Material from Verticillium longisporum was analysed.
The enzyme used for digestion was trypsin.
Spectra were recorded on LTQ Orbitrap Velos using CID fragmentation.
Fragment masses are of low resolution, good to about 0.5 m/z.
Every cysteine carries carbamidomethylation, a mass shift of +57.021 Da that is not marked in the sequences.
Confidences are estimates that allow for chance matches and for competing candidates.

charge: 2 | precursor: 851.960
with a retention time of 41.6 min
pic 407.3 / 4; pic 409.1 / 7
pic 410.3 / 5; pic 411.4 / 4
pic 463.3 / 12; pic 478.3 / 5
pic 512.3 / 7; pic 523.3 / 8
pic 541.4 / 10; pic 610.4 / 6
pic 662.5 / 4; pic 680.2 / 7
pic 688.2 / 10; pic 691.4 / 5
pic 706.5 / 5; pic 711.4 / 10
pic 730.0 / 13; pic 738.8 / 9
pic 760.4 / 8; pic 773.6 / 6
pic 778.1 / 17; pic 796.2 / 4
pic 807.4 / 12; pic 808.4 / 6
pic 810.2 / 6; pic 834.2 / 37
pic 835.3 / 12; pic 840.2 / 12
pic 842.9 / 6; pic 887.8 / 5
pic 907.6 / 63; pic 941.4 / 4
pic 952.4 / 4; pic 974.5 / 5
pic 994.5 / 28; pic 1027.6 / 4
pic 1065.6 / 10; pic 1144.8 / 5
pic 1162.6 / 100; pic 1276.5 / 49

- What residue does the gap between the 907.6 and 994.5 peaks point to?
  The gap equals 86.9 and corresponds to serine (S), which has a residue mass of 87.0.

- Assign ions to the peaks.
  463.3,y4
610.4,y5 +F
711.4,y6 +T
907.6,y8 +PV
994.5,y9 +S
1065.6,y10 +A
1162.6,y11 +P
1276.5,y12 +N
738.8,y14^2 +TV
541.4,b5
730.0,y14-18^2
523.3,b5-18
691.4,b7-18
974.5,b10-18

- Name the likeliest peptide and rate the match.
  {"LLTVNPASPVTFSNSR": 0.99}

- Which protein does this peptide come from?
  Regulatory P domain-containing protein (BN1723_002816, A0A0G4LI31), residues 192 to 207; the same sequence is also encoded elsewhere (other genes: 4).

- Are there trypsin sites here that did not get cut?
  Zero missed sites.